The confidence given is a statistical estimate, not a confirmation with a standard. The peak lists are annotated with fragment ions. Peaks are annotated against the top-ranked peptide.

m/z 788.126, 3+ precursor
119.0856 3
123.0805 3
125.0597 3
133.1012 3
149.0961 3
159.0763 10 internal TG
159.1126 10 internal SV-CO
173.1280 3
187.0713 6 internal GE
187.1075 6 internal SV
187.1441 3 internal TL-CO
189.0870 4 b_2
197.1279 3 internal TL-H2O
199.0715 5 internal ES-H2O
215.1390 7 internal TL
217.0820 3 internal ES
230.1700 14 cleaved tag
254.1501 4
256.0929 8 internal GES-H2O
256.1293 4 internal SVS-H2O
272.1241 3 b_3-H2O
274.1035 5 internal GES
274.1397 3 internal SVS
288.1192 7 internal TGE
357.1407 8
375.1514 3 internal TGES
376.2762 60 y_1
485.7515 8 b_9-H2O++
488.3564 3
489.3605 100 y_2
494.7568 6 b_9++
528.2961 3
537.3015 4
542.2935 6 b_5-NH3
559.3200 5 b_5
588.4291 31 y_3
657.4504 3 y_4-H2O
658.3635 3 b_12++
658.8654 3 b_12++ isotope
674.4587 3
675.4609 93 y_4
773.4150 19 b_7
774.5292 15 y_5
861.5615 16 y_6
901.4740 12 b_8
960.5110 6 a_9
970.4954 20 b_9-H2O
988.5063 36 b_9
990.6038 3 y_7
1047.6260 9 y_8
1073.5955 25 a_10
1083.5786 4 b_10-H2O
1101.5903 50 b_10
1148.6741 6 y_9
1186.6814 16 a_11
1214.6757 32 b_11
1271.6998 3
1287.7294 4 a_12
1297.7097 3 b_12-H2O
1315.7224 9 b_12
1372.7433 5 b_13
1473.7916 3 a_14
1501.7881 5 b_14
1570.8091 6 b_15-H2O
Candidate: STTLRVDQSILTGESVSVIK(+229.16) (prob. 0.99)
PTMs: a TMT 6/10/11-plex tag on K20
Formula: C99[13C]4H181N26[15N]O35
Calculated monoisotopic mass: 2361.3318 Da
Explained intensity: 94%
Cleavages seen: 15 of 19
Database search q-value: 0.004
Measured neutral mass: 2361.356 Da
Residues whose order the peaks leave open: S1-T2, T3-R5, V6-D7

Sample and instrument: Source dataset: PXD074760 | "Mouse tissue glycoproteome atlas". The sample is from Mus musculus. RIPA lysis, acetone precipitation, reduction/alkylation, trypsin digestion, TMT11plex labelling per tissue (5 male, 5 female, pooled reference), ZIC-HILIC glycopeptide enrichment; nanoLC on Aurora column, Orbitrap Exploris 240, positive DDA, stepped HCD for glycopeptides. The sample: strain: C57BL/6N; material: small intestine; extract: glycopeptide enriched (ZIC-HILIC); sex: 5 male and 5 female mice plus pooled reference in one TMT set. The protease used was trypsin. Run on Orbitrap Exploris 240, fragmented with HCD.